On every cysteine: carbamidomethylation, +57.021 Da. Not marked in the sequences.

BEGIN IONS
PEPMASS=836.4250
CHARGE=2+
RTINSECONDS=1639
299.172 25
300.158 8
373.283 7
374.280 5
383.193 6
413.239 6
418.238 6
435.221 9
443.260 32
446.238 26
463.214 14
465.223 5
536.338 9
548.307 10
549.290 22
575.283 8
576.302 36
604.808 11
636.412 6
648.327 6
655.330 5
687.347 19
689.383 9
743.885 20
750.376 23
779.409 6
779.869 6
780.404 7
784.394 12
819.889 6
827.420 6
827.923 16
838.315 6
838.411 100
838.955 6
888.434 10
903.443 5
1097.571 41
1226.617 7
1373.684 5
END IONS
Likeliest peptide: NALFEPIHGSYPQAK
Certainty: confident
Competing matches: -
Mods: none; Calculated mass: 1670.8417 Da; Precursor mass error: -3.7 ppm; Matched intensity: 48%; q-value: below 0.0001; Order not fixed by the main ion series: P6-H8, G9-Y11, P12-K15
Annotated peaks: 299.172 b3, 435.221 y8-H2O^2+, 443.260 y4, 446.238 b4, 549.290 y10^2+, 575.283 b5, 604.808 y11-H2O^2+, 687.347 y12^2+, 743.885 y13^2+, 750.376 y7, 779.409 y14^2+, 827.420 p-H2O^2+, 827.923 p-NH3^2+, 1097.571 y10, 1226.617 y11, 1373.684 y12

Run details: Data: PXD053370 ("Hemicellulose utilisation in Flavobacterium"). The specimen is from Flavobacterium sp. F52. Experimental condition: strain: DSM2064 (UW101); material: whole cells; medium: minimal A medium with xyloglucan. The protease used was trypsin. What were the spectra measured on? Orbitrap Fusion.